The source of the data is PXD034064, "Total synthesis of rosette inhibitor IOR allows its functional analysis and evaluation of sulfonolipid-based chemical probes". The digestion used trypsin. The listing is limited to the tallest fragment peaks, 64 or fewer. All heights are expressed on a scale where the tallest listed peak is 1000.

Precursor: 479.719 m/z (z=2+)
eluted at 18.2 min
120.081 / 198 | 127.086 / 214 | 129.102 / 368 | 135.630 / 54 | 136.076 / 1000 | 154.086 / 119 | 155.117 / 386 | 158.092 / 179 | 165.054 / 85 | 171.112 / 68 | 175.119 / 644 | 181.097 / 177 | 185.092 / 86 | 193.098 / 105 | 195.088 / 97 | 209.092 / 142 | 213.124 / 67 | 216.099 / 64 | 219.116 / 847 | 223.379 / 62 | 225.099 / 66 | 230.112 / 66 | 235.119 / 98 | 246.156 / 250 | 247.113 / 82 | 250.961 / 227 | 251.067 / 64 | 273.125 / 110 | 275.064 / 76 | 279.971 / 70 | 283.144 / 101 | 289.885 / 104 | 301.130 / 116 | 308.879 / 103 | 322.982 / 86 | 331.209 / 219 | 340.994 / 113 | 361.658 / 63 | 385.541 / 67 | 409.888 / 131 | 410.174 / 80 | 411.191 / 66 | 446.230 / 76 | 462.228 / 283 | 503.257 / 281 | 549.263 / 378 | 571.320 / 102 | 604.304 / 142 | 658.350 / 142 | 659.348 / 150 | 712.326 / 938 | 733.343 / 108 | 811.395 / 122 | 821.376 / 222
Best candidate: M[Oxidation]VYSSEAR
Certainty: very strong, 99%
Other candidates: nothing close
Calculated monoisotopic mass: 957.4226 Da | Explained intensity: 47% | Bond coverage: 6 of 7 | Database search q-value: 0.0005 | Organism: Salpingoeca rosetta | Neutral mass: 957.423 Da
Peaks accounted for:
- y1, 175.119
- y2, 246.156
- y4, 462.228
- y5, 549.263
- y6, 712.326
- y7, 811.395
- b2, 247.113
- b3, 410.174
- y1-17, 158.092
- a2, 219.116
- Y immonium, 136.076